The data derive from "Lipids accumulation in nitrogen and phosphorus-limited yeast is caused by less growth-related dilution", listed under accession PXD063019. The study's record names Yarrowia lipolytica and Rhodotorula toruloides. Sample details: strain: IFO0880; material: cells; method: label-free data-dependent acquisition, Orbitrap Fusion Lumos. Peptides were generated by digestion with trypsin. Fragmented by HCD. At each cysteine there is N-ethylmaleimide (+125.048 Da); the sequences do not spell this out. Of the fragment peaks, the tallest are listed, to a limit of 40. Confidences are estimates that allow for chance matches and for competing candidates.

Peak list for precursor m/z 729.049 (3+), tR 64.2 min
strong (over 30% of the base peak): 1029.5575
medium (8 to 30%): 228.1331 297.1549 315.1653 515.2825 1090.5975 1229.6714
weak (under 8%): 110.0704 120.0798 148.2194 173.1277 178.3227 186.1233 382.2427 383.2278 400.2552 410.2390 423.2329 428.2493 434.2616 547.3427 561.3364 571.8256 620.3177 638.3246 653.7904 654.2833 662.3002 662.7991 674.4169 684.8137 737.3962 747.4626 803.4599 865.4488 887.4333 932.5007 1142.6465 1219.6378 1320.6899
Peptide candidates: {"SVHVTNVQTEN(+0.98)DISLISLSK": "85%"}
Calculated monoisotopic mass: 2184.1274 Da; Backbone bonds with an ion: 9 of 19; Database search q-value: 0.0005; Observed mass: 2184.125 Da
Assigned peaks:
  110.07 Imm-H
  423.23 b4
  434.26 y4
  547.34 y5
  620.32 b6-H2O
  638.32 b6
  737.40 b7
  747.46 y7
  865.45 b8
  1090.60 y10
  1219.64 y11
  1320.69 y12